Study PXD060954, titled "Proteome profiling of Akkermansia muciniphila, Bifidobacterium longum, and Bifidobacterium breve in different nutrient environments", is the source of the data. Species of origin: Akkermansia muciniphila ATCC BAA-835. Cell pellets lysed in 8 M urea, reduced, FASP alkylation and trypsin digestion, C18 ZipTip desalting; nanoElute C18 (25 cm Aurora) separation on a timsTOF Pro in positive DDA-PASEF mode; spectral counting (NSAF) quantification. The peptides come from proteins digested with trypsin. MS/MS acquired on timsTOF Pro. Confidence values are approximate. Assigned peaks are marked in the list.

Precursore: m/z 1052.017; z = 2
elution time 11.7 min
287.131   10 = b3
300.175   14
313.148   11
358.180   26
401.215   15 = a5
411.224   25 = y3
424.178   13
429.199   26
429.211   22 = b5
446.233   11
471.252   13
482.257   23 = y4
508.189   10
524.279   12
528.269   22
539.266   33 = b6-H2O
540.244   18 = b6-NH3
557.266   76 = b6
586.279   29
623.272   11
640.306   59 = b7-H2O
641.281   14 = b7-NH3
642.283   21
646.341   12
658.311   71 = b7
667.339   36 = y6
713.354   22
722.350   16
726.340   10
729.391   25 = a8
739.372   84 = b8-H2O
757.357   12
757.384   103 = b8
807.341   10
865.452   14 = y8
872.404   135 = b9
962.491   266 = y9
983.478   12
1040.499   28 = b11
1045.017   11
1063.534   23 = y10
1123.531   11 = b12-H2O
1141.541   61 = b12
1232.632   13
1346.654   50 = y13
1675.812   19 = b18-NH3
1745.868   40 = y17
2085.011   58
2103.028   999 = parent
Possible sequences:
1. TGQAAQTVDPATPPTGQAYTK (very strong, 99%)
PTMs: none
Formula: C90H143N25O33
Calculated mass: 2102.0280 Da
Protein match: Outer membrane autotransporter barrel domain protein (Amuc_0687, B2UPY9)
Order not fixed by the main ion series: T1-Q3, P10-A11, P14-T15, G16-Q17, Y19-K21